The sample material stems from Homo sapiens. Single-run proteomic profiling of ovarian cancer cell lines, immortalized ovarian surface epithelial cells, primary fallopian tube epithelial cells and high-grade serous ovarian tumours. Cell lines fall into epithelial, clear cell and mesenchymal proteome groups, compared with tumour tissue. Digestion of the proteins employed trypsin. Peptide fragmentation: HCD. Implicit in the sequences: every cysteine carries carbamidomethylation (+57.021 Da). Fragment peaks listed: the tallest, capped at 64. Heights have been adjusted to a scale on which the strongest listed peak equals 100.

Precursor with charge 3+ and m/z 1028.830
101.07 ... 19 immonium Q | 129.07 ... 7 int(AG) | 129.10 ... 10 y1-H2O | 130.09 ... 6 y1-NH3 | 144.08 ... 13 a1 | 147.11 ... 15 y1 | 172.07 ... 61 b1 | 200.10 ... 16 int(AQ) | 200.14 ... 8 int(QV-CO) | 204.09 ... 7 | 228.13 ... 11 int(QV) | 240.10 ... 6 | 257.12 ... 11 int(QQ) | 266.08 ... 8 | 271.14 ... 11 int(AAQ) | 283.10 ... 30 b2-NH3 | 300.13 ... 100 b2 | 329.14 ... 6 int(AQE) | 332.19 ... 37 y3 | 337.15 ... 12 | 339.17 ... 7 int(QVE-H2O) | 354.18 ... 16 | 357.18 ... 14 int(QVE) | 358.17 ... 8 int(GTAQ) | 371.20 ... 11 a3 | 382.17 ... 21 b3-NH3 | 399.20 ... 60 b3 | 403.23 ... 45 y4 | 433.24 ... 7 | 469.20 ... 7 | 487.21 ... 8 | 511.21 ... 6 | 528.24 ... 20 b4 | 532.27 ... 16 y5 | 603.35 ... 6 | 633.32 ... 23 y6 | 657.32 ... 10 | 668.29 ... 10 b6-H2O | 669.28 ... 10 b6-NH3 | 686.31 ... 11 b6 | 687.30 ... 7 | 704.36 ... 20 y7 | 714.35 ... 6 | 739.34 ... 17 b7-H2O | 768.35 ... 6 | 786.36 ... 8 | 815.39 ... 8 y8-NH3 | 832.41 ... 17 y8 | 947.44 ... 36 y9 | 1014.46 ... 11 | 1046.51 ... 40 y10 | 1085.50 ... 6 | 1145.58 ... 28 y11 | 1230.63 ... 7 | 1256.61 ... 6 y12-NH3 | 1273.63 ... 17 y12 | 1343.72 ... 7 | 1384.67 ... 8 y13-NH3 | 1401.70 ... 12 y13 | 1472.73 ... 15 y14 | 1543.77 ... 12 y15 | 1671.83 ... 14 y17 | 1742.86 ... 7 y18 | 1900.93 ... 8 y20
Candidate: [Carbamyl]-QQVEGTAQEAVSAAGAAAQQVVDQATEAGQK
How sure: 99%
Alternative assignments: -
Calculated mass: 3083.4756 Da
Intensity explained: 85%
Protein's organism: Homo sapiens
Precursor neutral mass: 3083.468 Da
Order not fixed by the main ion series: G5-T6, A7-V11, S12-A13, G15-A16, G29-Q30